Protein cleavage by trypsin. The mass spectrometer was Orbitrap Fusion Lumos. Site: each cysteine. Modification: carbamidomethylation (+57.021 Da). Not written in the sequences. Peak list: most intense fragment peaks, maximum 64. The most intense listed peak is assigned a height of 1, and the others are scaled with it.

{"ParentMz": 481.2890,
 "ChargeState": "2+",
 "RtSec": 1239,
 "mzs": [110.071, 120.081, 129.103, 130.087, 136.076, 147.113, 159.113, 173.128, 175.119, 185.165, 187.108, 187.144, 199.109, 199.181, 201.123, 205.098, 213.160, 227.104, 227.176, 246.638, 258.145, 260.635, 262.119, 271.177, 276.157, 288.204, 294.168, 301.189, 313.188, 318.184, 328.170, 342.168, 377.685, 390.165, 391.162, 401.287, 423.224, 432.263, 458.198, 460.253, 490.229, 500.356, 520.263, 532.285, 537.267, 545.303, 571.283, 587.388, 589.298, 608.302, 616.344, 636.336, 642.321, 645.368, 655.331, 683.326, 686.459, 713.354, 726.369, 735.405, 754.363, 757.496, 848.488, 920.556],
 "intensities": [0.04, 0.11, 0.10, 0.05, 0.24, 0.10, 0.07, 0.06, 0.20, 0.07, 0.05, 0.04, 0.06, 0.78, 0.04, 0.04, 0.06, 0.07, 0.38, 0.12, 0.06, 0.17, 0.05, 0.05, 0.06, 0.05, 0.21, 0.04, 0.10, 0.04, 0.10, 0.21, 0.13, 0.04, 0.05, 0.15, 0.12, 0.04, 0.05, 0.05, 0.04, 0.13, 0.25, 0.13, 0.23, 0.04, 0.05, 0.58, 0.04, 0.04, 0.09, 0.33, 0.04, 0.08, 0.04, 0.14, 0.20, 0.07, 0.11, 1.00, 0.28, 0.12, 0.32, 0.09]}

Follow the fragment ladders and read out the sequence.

The precursor at m/z 481.2890, charge 2+, has a neutral mass of 960.563 Da.

The y series goes from the C-terminus, and its starting value is water plus a proton (19.018):
y1 147.113: +128.095 = K
y2 276.157: +129.044 = E
y3 423.224: +147.067 = F
y4 537.267: +114.043 = N
y5 636.336: +99.069 = V
y6 735.405: +99.069 = V
y7 848.488: +113.083 = L/I
From the end of the y ladder to the whole peptide (MH+): 113.08 = L/I

The matched peptide reads ILVVNFEK and has a calculated mass of 960.564 Da. Note that the steps do not separate L from I.

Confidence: confident
Fragment assignments:
y6 735.405
a2 199.181
b2 227.176
y5 636.336
y7 848.488
y4 537.267
y3 423.224
Imm-F 120.081
int VVN 313.188
y1 147.113
y1-H2O 129.103
y2-H2O 258.145
y2 276.157
y1-NH3 130.087
int NFE 391.162
int VVNF 460.253
int VNFE 490.229
Probable second peptide in the scan: RHPEYAVSVLLR, 3+, precursor 480.61. Ions: y1 175.119, y2 288.204, b2 294.168, y3 401.287, y4 500.356, b4 520.263, y5 587.388, b5 683.326, y6 686.459, b6 754.363, y7 757.496, y8 920.556